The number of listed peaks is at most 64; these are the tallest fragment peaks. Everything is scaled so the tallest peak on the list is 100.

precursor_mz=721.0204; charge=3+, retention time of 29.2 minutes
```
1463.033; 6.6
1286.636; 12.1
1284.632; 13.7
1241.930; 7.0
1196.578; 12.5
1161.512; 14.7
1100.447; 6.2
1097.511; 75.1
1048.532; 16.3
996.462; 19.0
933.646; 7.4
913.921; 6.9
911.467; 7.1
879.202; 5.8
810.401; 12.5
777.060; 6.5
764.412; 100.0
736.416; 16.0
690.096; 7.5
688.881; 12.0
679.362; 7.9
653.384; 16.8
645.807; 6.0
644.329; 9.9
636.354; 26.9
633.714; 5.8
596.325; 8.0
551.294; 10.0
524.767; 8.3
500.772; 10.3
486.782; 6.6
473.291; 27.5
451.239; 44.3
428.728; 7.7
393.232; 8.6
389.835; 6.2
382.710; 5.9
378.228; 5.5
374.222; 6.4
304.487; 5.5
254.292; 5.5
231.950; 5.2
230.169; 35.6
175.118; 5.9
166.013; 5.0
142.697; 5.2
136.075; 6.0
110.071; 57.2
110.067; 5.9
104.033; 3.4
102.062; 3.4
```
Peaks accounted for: y1 +R = 175.12 | y6 = 596.33 | y11 = 1161.51 | b2 +[TMT6plex]-SG = 374.22 | b3 +V = 473.29 | b4 +Y = 636.35 | b5 +Q = 764.41 | b6²⁺ +H = 451.24 | b7²⁺ +V = 500.77 | b8²⁺ +T = 551.29 | b10²⁺ +GE = 644.33 | y8-CH4SO = 810.40 | y10-CH4SO = 996.46 | y11-CH4SO = 1097.51 | y12-CH4SO = 1196.58 | y17-H2O²⁺ = 913.92 | a5 = 736.42 | immonium H = 110.07 | immonium Y = 136.08 | tag ion = 230.17
Plausible peptides:
* [TMT6plex]-SGVYQHVTGEM[Oxidation]MGGHAVR 0.50
* [TMT6plex]-SGVYQHVTGEMM[Oxidation]GGHAVR 0.50
The site of the modification is ambiguous.
Protein: Cathepsin B (CTSB, A0ABI7WT34)

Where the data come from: Material from Felis catus was analysed. Conditions of this sample: material: kidney cortex. Proteolysis was carried out with trypsin. The mass spectrometer was Orbitrap Fusion Lumos.